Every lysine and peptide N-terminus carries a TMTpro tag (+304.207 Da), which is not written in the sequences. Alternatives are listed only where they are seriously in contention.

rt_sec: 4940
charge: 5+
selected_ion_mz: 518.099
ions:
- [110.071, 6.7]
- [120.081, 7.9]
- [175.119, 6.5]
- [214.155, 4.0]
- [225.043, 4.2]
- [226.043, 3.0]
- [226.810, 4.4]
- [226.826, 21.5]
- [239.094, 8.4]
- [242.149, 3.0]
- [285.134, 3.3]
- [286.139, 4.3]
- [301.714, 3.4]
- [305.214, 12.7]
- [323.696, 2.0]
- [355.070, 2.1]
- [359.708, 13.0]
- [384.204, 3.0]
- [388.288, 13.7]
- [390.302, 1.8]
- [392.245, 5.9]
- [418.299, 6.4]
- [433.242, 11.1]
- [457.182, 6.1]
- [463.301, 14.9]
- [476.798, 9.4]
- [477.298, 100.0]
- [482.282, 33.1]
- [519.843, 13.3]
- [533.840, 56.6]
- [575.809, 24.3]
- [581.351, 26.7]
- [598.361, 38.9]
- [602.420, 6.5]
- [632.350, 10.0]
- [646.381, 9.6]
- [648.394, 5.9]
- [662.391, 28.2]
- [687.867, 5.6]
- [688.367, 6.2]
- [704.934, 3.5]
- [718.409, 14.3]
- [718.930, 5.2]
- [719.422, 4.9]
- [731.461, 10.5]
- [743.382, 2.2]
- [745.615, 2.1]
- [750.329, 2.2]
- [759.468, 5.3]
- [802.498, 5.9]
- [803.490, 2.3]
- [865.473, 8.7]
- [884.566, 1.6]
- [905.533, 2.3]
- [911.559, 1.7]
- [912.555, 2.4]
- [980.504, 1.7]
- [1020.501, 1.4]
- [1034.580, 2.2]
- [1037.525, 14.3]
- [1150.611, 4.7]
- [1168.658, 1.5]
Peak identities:
m/z 175.12: y1
m/z 482.28: y4
m/z 581.35: y5
m/z 718.41: y6
m/z 359.71: y6²⁺
m/z 865.47: y7
m/z 433.24: y7²⁺
m/z 980.50: y8
m/z 1037.53: y9
m/z 1150.61: y10
m/z 575.81: y10²⁺
m/z 384.20: y10³⁺
m/z 632.35: y11²⁺
m/z 392.25: b1
m/z 477.30: b3²⁺
m/z 533.84: b4²⁺
m/z 598.36: b5²⁺
m/z 662.39: b6²⁺
m/z 718.93: b7²⁺
m/z 1020.50: y9-NH3
m/z 687.87: y12-NH3²⁺
m/z 214.16: int(QL-CO)
m/z 242.15: int(QL)
m/z 285.13: int(FH)
m/z 286.14: int(IGD)
m/z 457.18: int(GDFH)
m/z 803.49: int(KLEQ)
m/z 110.07: immonium H
m/z 120.08: immonium F
m/z 305.21: intact tag
m/z 688.37: y12-NH3²⁺ iso1
Candidates, best first: {"SEKLEQLIGDFHVGHIR": 0.99}
PTMs: only the fixed ones
Calculated mass: 2585.4575 Da
Matched intensity: 72%
Backbone bonds with an ion: 13 of 16
Source protein: ABC-type nitrate transporter, ATPase component (nrtD, Q6MPL0)
Residues whose order the peaks leave open: E2-K3, G14-I16

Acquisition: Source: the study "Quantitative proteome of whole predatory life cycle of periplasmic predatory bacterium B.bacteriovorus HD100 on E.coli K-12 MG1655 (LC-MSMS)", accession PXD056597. The sample under study is from Bdellovibrio bacteriovorus HD100. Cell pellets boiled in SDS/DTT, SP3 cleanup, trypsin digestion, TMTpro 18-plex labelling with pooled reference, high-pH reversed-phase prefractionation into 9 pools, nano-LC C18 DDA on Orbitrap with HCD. Conditions of this sample: strain: HD100 and K-12 MG1655; material: cell pellet; genotype: wild type; medium: Ca/HEPES buffer. The digesting enzyme was trypsin. The data come from Orbitrap Fusion Lumos.